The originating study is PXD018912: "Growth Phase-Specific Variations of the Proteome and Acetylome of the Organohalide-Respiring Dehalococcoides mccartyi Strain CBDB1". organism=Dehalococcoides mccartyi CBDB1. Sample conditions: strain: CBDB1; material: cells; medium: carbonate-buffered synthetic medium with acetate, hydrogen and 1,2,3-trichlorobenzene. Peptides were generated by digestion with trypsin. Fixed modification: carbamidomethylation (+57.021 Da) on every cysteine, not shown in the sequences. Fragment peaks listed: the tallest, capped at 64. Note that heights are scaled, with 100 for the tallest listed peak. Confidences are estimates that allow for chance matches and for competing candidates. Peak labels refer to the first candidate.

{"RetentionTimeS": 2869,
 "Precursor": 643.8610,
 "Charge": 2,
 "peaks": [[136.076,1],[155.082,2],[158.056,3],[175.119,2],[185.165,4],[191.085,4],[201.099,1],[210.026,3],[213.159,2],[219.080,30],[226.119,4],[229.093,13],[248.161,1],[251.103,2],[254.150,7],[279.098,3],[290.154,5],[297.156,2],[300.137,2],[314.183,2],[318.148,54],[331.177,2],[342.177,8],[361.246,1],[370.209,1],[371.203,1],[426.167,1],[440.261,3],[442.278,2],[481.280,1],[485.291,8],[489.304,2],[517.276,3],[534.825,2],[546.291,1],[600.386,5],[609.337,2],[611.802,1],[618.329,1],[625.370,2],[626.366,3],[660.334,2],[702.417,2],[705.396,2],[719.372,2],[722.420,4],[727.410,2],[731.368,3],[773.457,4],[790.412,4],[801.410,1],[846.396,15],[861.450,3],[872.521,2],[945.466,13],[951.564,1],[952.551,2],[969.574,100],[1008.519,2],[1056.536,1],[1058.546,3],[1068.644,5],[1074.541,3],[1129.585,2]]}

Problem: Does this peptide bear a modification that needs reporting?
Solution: Yes, the peptide has oxidation on M1.

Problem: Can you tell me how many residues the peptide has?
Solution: Number of residues: 12.

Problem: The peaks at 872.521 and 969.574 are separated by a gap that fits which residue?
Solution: The residue matching the gap of 97.053 is proline (P), residue mass 97.053.

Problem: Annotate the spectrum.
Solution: [(248.161, "y2"), (361.246, "y3"), (489.304, "y4"), (702.417, "y6"), (773.457, "y7"), (872.521, "y8"), (969.574, "y9"), (485.291, "y9^2"), (1068.644, "y10"), (534.825, "y10^2"), (219.080, "b2"), (318.148, "b3"), (951.564, "y9-H2O"), (952.551, "y9-NH3"), (155.082, "b2-CH4SO"), (254.150, "b3-CH4SO"), (300.137, "b3-H2O"), (191.085, "a2"), (290.154, "a3"), (342.177, "internal NVQ"), (481.280, "internal PVANV"), (609.337, "internal PVANVQ")]

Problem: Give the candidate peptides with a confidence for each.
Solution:
1. M[Oxidation]AVPVANVQITK - near certain, 99%

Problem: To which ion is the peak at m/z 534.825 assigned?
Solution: m/z: 534.825 | Ion: y10^2 | Description: the last 10 residues (VPVANVQITK), charge 2+

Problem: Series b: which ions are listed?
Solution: b2 and b3.